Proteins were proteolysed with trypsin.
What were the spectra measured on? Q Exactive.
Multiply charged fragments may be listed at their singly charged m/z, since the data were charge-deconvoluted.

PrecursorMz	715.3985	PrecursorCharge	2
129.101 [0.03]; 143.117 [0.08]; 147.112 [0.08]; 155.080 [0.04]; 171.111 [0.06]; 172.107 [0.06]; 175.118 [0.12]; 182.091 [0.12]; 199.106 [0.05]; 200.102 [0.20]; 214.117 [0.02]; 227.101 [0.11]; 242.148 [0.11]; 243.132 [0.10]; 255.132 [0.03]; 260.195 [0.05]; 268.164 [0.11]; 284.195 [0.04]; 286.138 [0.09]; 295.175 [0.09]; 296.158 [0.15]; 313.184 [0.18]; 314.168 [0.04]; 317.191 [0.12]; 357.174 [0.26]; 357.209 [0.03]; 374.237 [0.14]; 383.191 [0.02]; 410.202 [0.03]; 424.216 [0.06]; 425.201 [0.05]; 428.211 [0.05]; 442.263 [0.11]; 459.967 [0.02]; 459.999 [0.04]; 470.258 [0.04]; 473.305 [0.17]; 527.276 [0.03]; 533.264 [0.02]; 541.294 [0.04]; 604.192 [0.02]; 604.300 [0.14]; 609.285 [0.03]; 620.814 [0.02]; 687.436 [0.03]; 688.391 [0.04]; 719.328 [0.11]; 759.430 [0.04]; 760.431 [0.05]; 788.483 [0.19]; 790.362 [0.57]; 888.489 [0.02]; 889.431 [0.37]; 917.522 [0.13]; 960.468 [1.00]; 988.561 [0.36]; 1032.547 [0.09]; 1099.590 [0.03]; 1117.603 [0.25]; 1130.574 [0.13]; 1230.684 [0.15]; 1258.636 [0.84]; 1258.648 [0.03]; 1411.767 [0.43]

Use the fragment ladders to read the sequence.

Precursor m/z = 715.3985, charge = 2+, neutral mass = 1428.782 Da.

y-ion series, C-terminus onward, starting at 19.018 (water plus a proton):
y1 147.112: +128.094 = K
y2 260.195: +113.083 = L/I
y3 374.237: +114.042 = N
y4 473.305: +99.068 = V
y6 687.436: +214.131 = tentatively L/I + T, order unknown
y7 788.483: +101.047 = T
y8 917.522: +129.039 = E
y9 988.561: +71.039 = A
y10 1117.603: +129.042 = E
y11 1230.684: +113.081 = L/I
Intact peptide (MH+) less the final y ion: 199.11 = tentatively A + Q, order unknown

b ladder, read from the N-terminal end, beginning with a proton (1.007):
b2 200.102: +199.095 = tentatively A + Q, order unknown
b3 313.184: +113.082 = L/I

Putting the steps together: <199.095>LEAET<214.131>VNLK. This is not a full sequence. Read L as L or I.

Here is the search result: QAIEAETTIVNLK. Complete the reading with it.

QA accounts for the 199.095 gap (calc. 199.096).
TI accounts for the 214.131 gap (calc. 214.132).
Its calculated mass is 1428.782 Da, and the precursor gives 1428.782.

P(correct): 99%
Labelled peaks: 129.101 = y1-H2O+; 147.112 = y1+; 172.107 = a2+; 182.091 = b2-H2O+; 200.102 = b2+; 260.195 = y2+; 295.175 = b3-H2O+; 296.158 = b3-NH3+; 313.184 = b3+; 314.168 = int. AIE; 357.209 = y3-NH3+; 374.237 = y3+; 424.216 = b4-H2O+; 425.201 = b4-NH3+; 473.305 = y4+; 687.436 = y6+; 788.483 = y7+; 917.522 = y8+; 988.561 = y9+; 1099.590 = y10-H2O+; 1117.603 = y10+; 1230.684 = y11+